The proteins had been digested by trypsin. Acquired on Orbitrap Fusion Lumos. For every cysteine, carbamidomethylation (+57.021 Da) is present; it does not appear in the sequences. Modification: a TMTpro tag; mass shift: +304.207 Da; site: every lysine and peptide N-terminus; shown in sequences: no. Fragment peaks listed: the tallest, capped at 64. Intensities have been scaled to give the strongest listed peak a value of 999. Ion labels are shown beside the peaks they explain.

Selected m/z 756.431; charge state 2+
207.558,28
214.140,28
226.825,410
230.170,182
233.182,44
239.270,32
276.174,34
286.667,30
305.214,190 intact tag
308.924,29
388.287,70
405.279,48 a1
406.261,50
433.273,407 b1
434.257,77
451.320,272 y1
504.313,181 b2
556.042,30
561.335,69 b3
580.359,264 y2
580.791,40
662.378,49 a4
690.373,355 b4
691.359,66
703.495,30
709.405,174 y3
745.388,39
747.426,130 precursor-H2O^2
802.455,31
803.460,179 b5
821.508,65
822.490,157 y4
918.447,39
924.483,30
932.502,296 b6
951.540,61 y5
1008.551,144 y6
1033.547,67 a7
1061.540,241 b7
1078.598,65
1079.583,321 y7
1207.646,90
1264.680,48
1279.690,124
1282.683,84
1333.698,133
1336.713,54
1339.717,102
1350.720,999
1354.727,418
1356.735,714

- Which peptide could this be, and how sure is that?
  QAGELQ[Deamidated]EK (prob. 0.99)

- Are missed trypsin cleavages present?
  Missed cleavages: none.

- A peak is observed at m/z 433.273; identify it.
  The peak at m/z 433.273 comes from b1, that is, the first residue (Q), charge 1+.

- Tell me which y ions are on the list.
  y1, y2, y3, y4, y5, y6 and y7.